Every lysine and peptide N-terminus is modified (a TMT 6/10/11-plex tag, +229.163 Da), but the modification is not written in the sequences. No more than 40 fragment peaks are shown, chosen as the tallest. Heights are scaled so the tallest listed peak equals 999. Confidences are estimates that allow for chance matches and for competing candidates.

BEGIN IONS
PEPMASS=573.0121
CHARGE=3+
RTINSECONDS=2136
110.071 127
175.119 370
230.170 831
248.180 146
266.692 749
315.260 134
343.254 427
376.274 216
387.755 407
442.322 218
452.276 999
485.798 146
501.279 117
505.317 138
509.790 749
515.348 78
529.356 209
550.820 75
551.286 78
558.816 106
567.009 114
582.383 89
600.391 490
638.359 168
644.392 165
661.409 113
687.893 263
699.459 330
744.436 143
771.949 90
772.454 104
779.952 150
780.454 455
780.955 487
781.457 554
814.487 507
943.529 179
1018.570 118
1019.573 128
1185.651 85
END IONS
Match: LVSAVN[+0.9840]EIEKR
Match probability: 99%
Mods: deamidation on N6; Error: -2.5 ppm; Intensity explained: 72%; Stretches of unproven order: I8-E9
Marked peaks: 175.119 is y1 +R; 266.692 is y2^2 +K; 387.755 is y4^2 +IE; 452.276 is y5^2 +E; 1018.570 is y6 +N[+0.9840]; 509.790 is y6^2; 638.359 is y9^2 +SAV; 687.893 is y10^2 +V; 343.254 is b1 +L; 442.322 is b2 +V; 529.356 is b3 +S; 600.391 is b4 +A; 699.459 is b5 +V; 814.487 is b6 +N[+0.9840]; 943.529 is b7 +E; 1185.651 is b9 +IE; 515.348 is y2-NH3; 644.392 is y3-NH3; 501.279 is y6-NH3^2; 582.383 is b4-H2O; 315.260 is a1; 567.009 is prec-H2O^3; 230.170 is whole tag; 1019.573 is y6 13C

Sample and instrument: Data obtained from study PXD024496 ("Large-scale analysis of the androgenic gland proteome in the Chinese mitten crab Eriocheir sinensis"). The origin of the sample is Eriocheir sinensis. Sample conditions: material: androgenic gland. The digestion used trypsin. Acquisition: HCD on Q Exactive HF.